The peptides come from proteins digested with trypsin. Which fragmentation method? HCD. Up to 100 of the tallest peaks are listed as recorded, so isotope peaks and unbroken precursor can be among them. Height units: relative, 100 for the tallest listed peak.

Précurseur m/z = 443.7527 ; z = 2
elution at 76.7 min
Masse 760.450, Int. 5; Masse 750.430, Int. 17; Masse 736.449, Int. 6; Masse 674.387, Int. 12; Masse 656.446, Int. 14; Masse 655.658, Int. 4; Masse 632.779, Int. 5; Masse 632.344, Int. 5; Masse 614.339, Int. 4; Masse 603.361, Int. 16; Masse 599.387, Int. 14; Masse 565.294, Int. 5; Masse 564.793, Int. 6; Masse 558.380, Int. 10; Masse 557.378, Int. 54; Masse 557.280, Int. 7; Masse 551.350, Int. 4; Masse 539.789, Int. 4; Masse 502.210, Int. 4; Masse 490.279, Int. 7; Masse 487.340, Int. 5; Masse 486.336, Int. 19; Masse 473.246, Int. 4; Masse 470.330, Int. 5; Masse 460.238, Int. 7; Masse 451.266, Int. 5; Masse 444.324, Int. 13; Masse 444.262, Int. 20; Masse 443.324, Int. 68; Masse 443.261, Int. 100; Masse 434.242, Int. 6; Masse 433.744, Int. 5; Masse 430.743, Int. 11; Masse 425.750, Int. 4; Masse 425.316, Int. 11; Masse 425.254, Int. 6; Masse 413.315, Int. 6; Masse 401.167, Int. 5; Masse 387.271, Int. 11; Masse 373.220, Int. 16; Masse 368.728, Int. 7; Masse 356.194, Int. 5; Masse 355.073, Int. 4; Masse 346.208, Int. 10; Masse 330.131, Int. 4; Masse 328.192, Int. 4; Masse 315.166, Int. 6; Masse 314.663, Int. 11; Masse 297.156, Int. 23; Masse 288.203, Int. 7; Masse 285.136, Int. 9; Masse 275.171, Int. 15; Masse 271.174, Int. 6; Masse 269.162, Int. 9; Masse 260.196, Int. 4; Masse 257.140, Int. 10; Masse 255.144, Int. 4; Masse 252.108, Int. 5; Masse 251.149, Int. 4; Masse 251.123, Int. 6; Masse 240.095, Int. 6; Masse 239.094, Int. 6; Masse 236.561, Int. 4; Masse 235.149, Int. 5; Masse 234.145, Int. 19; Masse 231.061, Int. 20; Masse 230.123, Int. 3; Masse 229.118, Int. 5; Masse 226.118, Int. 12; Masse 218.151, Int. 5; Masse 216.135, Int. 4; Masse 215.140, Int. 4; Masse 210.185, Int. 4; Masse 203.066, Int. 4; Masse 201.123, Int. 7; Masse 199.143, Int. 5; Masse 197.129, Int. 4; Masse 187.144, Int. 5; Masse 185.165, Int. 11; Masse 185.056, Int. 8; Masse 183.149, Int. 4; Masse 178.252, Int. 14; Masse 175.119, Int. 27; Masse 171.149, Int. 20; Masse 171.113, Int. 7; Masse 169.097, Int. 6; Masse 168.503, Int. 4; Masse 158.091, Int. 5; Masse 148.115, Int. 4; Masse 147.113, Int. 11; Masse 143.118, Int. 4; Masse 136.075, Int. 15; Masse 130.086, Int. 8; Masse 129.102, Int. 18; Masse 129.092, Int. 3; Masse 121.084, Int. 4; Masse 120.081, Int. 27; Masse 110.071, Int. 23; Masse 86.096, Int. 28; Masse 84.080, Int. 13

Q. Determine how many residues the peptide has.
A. 8 amino acid residues.

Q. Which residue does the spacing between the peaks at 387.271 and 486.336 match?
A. The residue matching the gap of 99.065 is valine (V), residue mass 99.068.

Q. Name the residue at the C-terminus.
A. Arginine (R)

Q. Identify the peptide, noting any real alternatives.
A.
1. N[Deamidated]DVAVVLR (prob. 98%)

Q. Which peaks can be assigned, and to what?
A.
ion	m/z
L/I immonium	86.096
y(1)-NH3	158.091
y(1)	175.119
a(2)	203.066
b(2)	231.061
y(2)-NH3	271.174
y(2)	288.203
b(3)	330.131
y(3)	387.271
b(4)	401.167
y(4)	486.336
y(4) isotope	487.340
y(5)	557.378
y(5) isotope	558.380
y(6)	656.446